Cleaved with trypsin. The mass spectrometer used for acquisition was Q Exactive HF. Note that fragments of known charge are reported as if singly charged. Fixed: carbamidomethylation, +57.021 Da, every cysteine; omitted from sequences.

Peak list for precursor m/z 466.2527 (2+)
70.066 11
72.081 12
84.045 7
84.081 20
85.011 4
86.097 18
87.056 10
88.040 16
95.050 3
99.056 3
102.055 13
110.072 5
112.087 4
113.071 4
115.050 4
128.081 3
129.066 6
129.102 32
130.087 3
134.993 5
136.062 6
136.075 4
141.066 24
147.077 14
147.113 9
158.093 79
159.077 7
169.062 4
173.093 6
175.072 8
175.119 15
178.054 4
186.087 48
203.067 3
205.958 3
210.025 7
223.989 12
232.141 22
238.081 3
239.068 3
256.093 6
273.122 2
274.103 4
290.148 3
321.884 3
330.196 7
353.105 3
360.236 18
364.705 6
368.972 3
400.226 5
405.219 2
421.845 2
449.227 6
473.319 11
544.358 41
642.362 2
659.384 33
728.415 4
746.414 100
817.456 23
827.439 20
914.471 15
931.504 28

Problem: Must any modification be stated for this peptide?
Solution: No, none.

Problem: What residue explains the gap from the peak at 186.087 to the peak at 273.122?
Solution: For a gap of 87.035, the match is serine (S), with residue mass 87.032.

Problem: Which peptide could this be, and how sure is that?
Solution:
* NASDALKGR, almost certain, 99%

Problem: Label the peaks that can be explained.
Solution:
y7 746.414
a2 158.093
b2 186.087
y5 544.358
y6 659.384
internal AS-H2O 141.066
y8 817.456
y2 232.141
imm(K-NH3) 84.081
y3 360.236
imm(L/I) 86.097
imm(D) 88.040
y1 175.119
y4 473.319
a1 87.056
internal SD-CO 175.072
y6 2+ 330.196
internal AS 159.077
b3-NH3 256.093
y7-H2O 2+ 364.705
y8-H2O 2+ 400.226
imm(R-NH3) 112.087
internal ASD 274.103
b2-NH3 169.062
internal SD 203.067
y6-NH3 642.362
b3 273.122